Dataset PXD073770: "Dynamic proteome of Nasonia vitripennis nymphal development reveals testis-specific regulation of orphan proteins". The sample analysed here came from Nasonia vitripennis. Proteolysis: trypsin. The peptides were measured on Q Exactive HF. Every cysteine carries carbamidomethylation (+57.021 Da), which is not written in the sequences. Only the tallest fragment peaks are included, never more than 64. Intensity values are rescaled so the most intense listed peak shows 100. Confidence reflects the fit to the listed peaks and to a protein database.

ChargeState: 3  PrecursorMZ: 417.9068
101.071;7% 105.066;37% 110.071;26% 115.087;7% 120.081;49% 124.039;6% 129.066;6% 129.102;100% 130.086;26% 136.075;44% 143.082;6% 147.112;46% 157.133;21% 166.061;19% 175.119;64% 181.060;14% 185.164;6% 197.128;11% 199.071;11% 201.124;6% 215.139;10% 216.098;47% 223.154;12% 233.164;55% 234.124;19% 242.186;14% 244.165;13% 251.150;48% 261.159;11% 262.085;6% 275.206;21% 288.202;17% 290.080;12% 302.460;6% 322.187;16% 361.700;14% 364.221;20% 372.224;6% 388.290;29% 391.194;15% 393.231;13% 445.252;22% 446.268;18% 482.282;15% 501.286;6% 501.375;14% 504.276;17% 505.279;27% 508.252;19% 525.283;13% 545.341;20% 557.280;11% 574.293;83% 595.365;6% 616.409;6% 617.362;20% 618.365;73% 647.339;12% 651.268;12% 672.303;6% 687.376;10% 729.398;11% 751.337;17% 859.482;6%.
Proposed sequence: LHAADQDILKK
Estimated probability: 0.99
Chemical formula: C55H94N16O17; Monoisotopic mass: 1250.6983 Da; Error: +0.2 ppm; Matched intensity: 31%; Cleavages seen: 9 of 10; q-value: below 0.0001; Residues whose order the peaks leave open: L1-H2
Fragment ions:
147.112 → y1+
275.206 → y2+
388.290 → y3+
501.375 → y4+
616.409 → y5+
859.482 → y7+
501.286 → y9++
251.150 → b2+
322.187 → b3+
508.252 → b5+
751.337 → b7+
129.102 → y1-H2O+
130.086 → y1-NH3+
364.221 → y6-NH3++
223.154 → a2+
101.071 → immonium Q
110.071 → immonium H